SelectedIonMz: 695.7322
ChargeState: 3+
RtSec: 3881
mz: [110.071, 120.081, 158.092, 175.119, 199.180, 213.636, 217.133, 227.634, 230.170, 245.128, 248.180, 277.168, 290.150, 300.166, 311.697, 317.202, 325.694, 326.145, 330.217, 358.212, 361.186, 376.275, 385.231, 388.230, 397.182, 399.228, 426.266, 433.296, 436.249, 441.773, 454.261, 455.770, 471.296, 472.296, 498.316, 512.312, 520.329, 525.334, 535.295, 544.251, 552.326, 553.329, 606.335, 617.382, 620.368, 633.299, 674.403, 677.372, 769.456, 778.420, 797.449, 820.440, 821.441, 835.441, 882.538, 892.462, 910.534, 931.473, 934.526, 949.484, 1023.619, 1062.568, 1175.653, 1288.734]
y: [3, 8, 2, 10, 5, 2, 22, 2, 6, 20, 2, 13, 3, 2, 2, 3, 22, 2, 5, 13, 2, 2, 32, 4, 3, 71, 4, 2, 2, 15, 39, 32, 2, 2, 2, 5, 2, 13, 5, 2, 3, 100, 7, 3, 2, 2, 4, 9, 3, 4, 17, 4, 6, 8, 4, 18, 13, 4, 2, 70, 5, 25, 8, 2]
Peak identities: 376.275 -> y1; 433.296 -> y2; 520.329 -> y3; 674.403 -> y5; 949.484 -> y8; 1062.568 -> y9; 1023.619 -> b10; 512.312 -> b10 2+; 931.473 -> y8-H2O; 454.261 -> b9-NH3 2+; 230.170 -> cleaved tag
Candidate sequences:
1) (+42.01)-GASGRLLRAVIM(+15.99)GAPGSGK(+229.16) (90%)
Modifications: acetylation on the N-terminus, oxidation on M12 and a TMT 6/10/11-plex tag on K19; Chemical formula: C86[13C]4H158N27[15N]O26S; Precursor error: +1.0 ppm; Explained intensity: 23%; Backbone bonds with an ion: 6 of 18; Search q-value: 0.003; Neutral mass: 2084.175 Da

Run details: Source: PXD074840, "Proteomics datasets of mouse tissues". Sample organism: Mus musculus. Sample conditions: strain: C57BL/6N; sex: male and female mixed in TMT set. Enzyme used for proteolysis: trypsin. Instrument: Orbitrap Exploris 240; fragmentation: HCD.